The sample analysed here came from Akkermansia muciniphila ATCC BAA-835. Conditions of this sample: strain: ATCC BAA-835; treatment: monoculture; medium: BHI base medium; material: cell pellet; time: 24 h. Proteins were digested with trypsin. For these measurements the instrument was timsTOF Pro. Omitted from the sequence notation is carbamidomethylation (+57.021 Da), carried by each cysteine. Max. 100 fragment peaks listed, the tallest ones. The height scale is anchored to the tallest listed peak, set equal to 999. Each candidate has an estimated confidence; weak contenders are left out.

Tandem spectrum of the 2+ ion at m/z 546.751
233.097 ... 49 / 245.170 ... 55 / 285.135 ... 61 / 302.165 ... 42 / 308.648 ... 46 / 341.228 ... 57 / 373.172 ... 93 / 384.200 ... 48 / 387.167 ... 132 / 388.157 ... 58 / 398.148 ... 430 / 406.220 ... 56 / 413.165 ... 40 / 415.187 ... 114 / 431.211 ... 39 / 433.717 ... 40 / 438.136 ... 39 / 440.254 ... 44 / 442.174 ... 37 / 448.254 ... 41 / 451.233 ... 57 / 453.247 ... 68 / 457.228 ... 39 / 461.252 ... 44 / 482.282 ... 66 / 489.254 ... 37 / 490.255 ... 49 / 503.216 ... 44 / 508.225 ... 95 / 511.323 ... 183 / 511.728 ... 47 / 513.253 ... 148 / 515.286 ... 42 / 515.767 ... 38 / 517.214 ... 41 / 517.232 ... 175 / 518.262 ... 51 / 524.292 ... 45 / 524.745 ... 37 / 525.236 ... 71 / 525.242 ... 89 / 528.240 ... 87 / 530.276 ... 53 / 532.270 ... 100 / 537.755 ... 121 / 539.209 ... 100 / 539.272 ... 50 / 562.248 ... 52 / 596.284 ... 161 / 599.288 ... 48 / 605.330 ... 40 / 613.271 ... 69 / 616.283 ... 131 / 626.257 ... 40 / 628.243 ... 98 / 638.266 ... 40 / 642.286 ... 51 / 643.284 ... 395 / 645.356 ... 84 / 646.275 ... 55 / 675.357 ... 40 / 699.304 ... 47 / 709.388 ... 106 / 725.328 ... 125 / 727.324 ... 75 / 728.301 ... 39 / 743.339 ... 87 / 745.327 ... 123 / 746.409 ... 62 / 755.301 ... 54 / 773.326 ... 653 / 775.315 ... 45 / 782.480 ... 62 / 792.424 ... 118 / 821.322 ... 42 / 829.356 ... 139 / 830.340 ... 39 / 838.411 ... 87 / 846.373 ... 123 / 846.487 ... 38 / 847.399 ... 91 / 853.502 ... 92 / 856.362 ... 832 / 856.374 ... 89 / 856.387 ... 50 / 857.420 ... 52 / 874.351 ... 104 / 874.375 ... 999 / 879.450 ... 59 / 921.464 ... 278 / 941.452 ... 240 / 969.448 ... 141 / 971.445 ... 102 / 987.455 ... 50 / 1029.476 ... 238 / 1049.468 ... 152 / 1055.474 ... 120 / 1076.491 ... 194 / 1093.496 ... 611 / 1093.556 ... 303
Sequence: MEHFVETLS
Probability correct: 0.85
Mods: none; Chemical formula: C48H73N11O16S; Protein: Aminotransferase (Amuc_1771, B2UMN3); Position in protein: 383-391; Organism: Akkermansia muciniphila; Observed mass: 1091.487 Da
Assigned peaks: b3 = 398.148; b6 = 773.326; b6(2+) = 387.167; b7 = 874.375; b8 = 987.455; y4-H2O = 431.211; y5-H2O = 530.276; b7-H2O = 856.362; b8-H2O = 969.448; a2 = 233.097; a6 = 745.327; a7 = 846.373; HFV internal = 384.200